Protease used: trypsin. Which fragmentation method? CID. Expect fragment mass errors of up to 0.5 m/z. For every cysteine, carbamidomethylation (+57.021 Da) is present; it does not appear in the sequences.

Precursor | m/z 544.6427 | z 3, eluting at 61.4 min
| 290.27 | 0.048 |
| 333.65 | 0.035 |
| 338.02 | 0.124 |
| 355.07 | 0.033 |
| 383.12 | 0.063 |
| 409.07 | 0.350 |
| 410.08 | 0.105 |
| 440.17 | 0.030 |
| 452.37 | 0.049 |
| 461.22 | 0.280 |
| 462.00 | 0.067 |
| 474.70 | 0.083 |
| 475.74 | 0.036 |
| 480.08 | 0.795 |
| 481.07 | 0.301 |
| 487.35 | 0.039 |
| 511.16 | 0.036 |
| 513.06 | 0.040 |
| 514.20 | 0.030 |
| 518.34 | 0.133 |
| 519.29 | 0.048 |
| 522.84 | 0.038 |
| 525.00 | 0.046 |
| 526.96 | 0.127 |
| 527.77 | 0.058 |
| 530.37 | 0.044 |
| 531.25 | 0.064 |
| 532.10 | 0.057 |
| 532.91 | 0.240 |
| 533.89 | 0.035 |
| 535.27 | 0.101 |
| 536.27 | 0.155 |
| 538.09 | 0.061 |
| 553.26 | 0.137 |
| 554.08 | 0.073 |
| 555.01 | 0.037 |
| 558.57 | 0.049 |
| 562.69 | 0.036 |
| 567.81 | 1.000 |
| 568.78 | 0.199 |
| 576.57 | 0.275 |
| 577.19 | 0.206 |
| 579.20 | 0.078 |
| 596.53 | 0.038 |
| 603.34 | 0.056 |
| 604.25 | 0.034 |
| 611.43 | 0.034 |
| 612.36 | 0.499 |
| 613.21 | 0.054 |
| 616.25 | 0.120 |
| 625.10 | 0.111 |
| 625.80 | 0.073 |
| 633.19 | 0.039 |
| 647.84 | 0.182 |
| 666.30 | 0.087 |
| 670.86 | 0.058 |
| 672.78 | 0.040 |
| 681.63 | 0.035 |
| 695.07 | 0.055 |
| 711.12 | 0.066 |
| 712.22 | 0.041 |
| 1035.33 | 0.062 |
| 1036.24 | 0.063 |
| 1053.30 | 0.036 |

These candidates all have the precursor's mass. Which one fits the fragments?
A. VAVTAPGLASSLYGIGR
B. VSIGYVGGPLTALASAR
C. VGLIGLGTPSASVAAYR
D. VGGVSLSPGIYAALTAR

C, sequence VGLIGLGTPSASVAAYR.

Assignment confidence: 99%
Identified fragments:
ion	m/z
y2	338.02
b4	383.12
y3	409.07
y3 iso1	410.08
b5	440.17
y9²⁺	461.22
b11-H2O²⁺	474.70
y4	480.08
y4 iso1	481.07
b12-H2O²⁺	518.34
b6-H2O	535.27
b6-NH3	536.27
b6	553.26
b13-H2O²⁺	567.81
b13²⁺	576.57
y5	579.20
b14²⁺	612.36
y13-H2O²⁺	616.25
y13²⁺	625.10
b15²⁺	647.84
y6	666.30